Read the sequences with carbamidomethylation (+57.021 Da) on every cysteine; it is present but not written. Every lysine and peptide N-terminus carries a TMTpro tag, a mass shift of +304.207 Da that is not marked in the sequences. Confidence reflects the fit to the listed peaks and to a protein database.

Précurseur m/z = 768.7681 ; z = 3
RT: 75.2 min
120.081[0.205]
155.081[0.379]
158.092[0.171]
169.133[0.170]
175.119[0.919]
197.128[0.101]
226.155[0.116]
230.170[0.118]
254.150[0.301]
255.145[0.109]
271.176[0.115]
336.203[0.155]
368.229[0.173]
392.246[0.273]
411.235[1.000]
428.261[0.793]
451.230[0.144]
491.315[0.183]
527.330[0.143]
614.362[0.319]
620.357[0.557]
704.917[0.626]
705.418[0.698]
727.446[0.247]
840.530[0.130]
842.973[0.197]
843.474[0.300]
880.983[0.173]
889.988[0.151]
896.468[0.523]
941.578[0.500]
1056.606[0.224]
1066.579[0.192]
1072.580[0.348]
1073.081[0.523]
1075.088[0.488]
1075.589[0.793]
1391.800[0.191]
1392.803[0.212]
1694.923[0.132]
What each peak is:
- Imm-F, 120.081
- int. PG, 155.081
- y1-NH3, 158.092
- int. PV-CO, 169.133
- y1, 175.119
- int. PV, 197.128
- int. VPG, 254.150
- b1, 392.246
- y4-NH3, 411.235
- y4, 428.261
- b2, 491.315
- y5, 527.330
- y6, 614.362
- b3, 620.357
- y13^2, 704.917
- y13^2 13C, 705.418
- y7, 727.446
- y8, 840.530
- y15^2, 842.973
- y15^2 13C, 843.474
- b5, 896.468
- y9, 941.578
- y10, 1056.606
- y13-NH3, 1391.800
- y13-NH3 13C, 1392.803
Putative peptide: SVEFEPVRDTLLSVPGVR
How sure: 99%
PTMs: only the fixed ones
Formula: C97[13C]7H171N25[15N]2O31
Calculated mass: 2303.2810 Da
Intensity explained: 72%
Bond coverage: 12 of 17
Source protein: Probable proton-coupled zinc antiporter SLC30A3 (Slc30a3, Q6QIX3)
Protein positions: 299-316
Species: Rattus norvegicus
Measured neutral mass: 2303.282 Da

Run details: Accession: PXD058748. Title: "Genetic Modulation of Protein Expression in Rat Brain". The specimen is from Rattus norvegicus. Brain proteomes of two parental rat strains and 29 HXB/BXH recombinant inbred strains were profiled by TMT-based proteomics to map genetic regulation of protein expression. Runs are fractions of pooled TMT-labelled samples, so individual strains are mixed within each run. Recorded for this sample: material: whole brain. The peptides result from digestion with trypsin. Mass spectrometer Orbitrap Fusion, fragmentation HCD.